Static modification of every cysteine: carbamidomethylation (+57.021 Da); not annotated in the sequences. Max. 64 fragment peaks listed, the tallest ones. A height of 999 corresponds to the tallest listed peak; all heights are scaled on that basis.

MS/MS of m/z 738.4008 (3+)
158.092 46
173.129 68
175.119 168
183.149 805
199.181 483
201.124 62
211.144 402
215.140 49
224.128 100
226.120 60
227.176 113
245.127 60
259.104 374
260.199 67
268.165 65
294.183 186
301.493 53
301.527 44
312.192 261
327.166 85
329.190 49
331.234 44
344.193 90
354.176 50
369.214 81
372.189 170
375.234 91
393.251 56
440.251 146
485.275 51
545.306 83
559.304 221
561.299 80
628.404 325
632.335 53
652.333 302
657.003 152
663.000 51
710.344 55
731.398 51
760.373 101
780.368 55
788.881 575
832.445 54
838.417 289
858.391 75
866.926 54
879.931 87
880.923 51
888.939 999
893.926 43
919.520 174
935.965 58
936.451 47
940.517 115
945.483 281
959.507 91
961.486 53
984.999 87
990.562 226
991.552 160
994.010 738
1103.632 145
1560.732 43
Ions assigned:
158.092 y1-NH3
173.129 int(TV-CO)
175.119 y1
183.149 int(IP-CO)
199.181 a2
201.124 int(TV)
211.144 int(IP)
215.140 int(LT)
227.176 b2
245.127 y2-NH3
294.183 int(PLT-H2O)
312.192 int(PLT)
375.234 y3
559.304 y10 2+
561.299 y5
632.335 y6
652.333 y12 2+
760.373 y14 2+
780.368 y15-NH3 2+
788.881 y15 2+
832.445 y8
838.417 y16 2+
879.931 y17-H2O 2+
888.939 y17 2+
945.483 y18 2+
961.486 y9
984.999 y19-H2O 2+
994.010 y19 2+
Candidate sequences:
1) LIPLTVGTDADRESLAGELSR (99%)
PTMs: none
Error: +4.8 ppm
Cleavages seen: 14 of 20
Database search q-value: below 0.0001
Observed mass: 2212.181 Da

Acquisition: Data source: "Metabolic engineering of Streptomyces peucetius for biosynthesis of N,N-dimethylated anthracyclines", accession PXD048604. The sample was taken from Streptomyces peucetius subsp. caesius. Protease used: trypsin. Note that the data were acquired on Q Exactive HF with HCD fragmentation.